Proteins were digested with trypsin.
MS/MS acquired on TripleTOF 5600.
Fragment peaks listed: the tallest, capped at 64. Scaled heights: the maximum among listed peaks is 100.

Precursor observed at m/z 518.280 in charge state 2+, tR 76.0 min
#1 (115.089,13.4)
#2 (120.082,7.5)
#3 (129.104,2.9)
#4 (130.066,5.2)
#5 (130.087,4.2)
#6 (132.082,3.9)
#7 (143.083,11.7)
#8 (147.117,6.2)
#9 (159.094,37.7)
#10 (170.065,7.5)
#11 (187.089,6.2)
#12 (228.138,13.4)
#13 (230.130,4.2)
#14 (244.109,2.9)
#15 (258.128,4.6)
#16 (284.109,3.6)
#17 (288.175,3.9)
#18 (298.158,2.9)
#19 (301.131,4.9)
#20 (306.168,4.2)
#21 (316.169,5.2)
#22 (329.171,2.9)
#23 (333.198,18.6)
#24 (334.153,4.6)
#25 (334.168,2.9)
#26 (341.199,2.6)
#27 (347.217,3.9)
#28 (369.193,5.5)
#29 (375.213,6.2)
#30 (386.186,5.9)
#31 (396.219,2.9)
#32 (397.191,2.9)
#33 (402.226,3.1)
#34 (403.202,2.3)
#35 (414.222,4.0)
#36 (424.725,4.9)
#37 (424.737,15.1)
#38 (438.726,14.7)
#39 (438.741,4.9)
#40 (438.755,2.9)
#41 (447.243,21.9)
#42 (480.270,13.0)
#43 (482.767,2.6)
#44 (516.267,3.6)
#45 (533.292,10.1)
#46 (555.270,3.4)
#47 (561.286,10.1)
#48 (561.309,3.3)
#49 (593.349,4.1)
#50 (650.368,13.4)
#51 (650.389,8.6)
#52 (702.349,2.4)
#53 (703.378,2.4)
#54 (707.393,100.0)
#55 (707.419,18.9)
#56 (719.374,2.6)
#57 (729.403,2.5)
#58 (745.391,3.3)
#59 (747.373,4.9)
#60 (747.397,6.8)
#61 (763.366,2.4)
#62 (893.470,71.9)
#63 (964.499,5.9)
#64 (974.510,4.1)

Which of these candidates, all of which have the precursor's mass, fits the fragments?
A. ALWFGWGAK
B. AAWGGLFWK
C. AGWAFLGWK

Answer: B, AAWGGLFWK.

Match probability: 99%
Annotation: a2 115.09, immonium F 120.08, y1-H2O 129.10, y1-NH3 130.09, b2 143.08, y1 147.12, immonium W 159.09, int GGL 228.14, int AW-CO 230.13, int WG 244.11, int AW 258.13, int WGG 301.13, y2-NH3 316.17, y2 333.20, b4 386.19, y7-NH3^2 438.73, y7^2 447.24, y3 480.27, y8^2 482.77, y4 593.35, y5 650.37, y6 707.39, y7 893.47, y8 964.50